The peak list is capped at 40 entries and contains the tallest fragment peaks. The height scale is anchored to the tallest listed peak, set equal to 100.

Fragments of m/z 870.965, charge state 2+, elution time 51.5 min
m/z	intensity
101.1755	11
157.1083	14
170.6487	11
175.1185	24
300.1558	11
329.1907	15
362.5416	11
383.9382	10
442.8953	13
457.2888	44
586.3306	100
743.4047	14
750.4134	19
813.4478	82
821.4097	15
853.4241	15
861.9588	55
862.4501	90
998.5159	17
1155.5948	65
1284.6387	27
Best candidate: DALLSSRPSLDEKPGR
How sure: 0.90
Mods: none | Molecular formula: C73H125N23O26
Identified fragments: 586.33 y5; 862.45 prec-NH3(2+); 813.45 y15(2+); 1155.59 b11; 861.96 prec-H2O(2+); 457.29 y4; 1284.64 b12; 175.12 y1; 998.52 y9; 329.19 y3; 743.40 b7; 157.11 y1-H2O; 300.16 b3

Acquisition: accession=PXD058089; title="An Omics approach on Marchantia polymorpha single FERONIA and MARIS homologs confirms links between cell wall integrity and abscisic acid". The specimen is from Marchantia polymorpha. Conditions of this sample: run type: fraction series; material: thallus with rhizoids; pooled conditions: Tak-1, Tak-2, Mpfer-1, Mpmri-1; extract: strong cation exchange fractionation; fraction: SCX fraction 8. Proteolytic enzyme: trypsin. MS2 spectra: HCD, acquired on Q Exactive Plus.